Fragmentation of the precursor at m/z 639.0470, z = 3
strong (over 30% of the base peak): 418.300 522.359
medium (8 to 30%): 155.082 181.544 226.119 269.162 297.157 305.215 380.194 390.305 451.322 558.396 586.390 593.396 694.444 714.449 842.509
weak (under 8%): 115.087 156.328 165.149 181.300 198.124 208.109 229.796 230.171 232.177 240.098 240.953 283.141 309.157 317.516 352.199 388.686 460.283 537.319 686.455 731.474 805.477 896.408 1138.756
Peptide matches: {"(+304.21)-LPAQQPGPQTAAK(+304.21)": "very high"}
Elemental formula: C73[13C]14H145N19[15N]4O24
Theoretical neutral mass: 1914.1184 Da
Precursor error: +0.4 ppm
Matched intensity: 79%
Cleavages seen: 9 of 12
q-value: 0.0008
Taxon: Mus musculus
Neutral mass: 1914.119 Da
Residues whose order the peaks leave open: P2-A3, P6-G7, P8-Q9
Interpreted peaks: 418.300 b1; 522.359 y2; 451.322 y1; 694.444 y4; 714.449 b4; 593.396 y3; 305.215 tag ion; 390.305 a1; 226.119 int. QP; 586.390 b3; 842.509 b5; 297.157 int. PAQ; 380.194 int. QPGP; 558.396 a3; 155.082 int. PG; 537.319 y8(2+); 198.124 int. QP-CO; 686.455 a4; 805.477 y5-NH3; 283.141 int. QPG; 460.283 y6(2+)

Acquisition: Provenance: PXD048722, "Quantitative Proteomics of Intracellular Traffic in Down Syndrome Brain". The sample material stems from Mus musculus. Digestion was done with trypsin. MS/MS acquired on Orbitrap Fusion.